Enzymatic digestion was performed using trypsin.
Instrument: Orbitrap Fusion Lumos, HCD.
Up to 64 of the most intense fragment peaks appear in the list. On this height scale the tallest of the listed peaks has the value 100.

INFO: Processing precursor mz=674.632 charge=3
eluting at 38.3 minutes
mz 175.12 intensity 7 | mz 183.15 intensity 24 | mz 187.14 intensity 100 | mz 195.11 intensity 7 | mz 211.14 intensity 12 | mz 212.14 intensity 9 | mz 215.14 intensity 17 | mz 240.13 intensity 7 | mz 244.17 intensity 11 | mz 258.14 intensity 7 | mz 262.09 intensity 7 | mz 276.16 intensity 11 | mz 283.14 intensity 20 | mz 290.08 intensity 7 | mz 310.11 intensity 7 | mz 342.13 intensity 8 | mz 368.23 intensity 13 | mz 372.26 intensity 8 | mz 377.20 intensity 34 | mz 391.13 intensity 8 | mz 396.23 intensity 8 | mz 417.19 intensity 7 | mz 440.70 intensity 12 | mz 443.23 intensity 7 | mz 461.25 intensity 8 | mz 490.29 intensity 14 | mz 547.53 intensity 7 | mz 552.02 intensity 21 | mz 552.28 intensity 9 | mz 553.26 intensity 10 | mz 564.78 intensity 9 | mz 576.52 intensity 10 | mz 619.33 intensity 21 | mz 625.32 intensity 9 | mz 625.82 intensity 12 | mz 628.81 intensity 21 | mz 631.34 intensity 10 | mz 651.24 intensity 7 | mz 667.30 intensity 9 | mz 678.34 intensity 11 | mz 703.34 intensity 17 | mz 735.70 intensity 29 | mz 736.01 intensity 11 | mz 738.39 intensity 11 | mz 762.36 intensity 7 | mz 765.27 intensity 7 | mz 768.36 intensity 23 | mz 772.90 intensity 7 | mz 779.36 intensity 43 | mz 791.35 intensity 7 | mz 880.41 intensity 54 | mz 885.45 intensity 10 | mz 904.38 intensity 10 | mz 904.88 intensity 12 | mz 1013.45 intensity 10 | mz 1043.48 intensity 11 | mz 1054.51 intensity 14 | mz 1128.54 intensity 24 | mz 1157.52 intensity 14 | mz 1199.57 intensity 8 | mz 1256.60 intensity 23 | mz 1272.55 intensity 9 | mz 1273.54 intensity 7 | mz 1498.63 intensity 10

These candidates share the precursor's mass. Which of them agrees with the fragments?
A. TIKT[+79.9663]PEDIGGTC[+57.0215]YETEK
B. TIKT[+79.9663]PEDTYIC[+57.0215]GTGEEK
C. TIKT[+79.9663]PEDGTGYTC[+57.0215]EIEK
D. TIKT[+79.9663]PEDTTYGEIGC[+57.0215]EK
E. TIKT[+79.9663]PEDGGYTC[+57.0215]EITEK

Option E. Matched fragment ions of the b and y series: 7 for A, 6 for B, 7 for C, 6 for D and 13 for E.

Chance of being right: 0.99
Explained peaks:
187.14  a2
215.14  b2
258.14  y2-H2O
262.09  int. TC[+57.0215]
276.16  y2
290.08  int. C[+57.0215]E
342.13  int. PED
377.20  y3
391.13  int. TC[+57.0215]E
440.70  y7^2+
490.29  y4
619.33  y5
779.36  y6
791.35  y14-H3PO4^2+
880.41  y7
904.38  y15^2+
904.88  y15^2+ isotope
1043.48  y8
1157.52  y10
1272.55  y11
1498.63  y13